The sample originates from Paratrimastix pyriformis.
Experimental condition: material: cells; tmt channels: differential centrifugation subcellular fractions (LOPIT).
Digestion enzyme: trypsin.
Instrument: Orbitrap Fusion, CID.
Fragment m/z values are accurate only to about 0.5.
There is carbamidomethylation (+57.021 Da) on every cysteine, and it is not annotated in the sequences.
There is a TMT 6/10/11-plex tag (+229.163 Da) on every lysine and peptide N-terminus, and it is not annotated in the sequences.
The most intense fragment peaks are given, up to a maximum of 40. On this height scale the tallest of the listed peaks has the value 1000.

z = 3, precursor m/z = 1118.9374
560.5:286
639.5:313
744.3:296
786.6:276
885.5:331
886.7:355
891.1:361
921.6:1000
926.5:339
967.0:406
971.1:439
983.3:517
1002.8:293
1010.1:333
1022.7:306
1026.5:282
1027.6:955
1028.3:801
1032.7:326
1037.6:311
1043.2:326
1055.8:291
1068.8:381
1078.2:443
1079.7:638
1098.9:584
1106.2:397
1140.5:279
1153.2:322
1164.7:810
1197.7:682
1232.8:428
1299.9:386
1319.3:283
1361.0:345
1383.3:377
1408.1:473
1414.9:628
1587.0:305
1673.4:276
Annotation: 560.5 = y3, 744.3 = y5, 885.5 = y15²⁺, 926.5 = b6, 971.1 = y17²⁺, 1027.6 = y8, 1028.3 = y18²⁺, 1079.7 = b17²⁺, 1140.5 = y9, 1164.7 = b19²⁺, 1197.7 = y10, 1299.9 = b9
Candidates, best first:
* LN[Deamidated]QLNLPLYDGDYEAAHGLPADAIALK, 0.30
* LNQLN[Deamidated]LPLYDGDYEAAHGLPADAIALK, 0.30
* LNQ[Deamidated]LNLPLYDGDYEAAHGLPADAIALK, 0.20
The doubt is over which residue is modified.
Protein's organism: Paratrimastix pyriformis